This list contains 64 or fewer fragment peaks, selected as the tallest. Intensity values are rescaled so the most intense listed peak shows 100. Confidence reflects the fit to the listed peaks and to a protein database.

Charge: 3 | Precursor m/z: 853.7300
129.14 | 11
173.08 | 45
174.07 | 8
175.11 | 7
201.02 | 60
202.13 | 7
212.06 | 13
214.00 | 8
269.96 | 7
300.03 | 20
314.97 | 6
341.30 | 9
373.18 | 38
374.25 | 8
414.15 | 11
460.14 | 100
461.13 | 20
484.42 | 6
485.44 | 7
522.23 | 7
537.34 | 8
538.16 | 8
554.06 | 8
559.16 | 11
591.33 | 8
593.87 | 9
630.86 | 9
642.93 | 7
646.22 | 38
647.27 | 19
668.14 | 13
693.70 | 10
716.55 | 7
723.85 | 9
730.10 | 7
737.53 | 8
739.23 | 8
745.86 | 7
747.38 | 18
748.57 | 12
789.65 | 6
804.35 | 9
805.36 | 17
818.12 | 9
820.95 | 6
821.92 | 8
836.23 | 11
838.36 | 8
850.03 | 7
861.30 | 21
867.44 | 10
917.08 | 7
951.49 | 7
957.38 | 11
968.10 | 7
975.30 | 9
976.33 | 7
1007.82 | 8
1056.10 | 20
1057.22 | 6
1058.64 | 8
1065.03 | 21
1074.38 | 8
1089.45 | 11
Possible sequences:
1) TVVNPNNNNTSNSNNNNTSVSPTR	0.99
Formula: C99H163N37O43 | Intensity explained: 57% | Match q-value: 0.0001 | Observed mass: 2558.168 Da
Explained peaks: 460.14 y4; 201.02 b2; 173.08 a2; 373.18 y3; 646.22 y6; 861.30 y8; 461.13 y4 M+1; 300.03 b3; 647.27 y6 M+1; 747.38 y7; 1089.45 y10; 957.38 b18²⁺ or y9-H2O; 559.16 y5; 836.23 b8-NH3; 414.15 b4; 693.70 y13-H2O²⁺; 975.30 y9; 739.23 b7; 374.25 y3 M+1; 968.10 y18²⁺; 850.03 b16²⁺; 976.33 y9 M+1

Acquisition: Species in the dataset: Drosophila melanogaster and Homo sapiens. The sample was digested using trypsin. Instrument | Orbitrap Fusion. Fragment masses are of low resolution, good to about 0.5 m/z.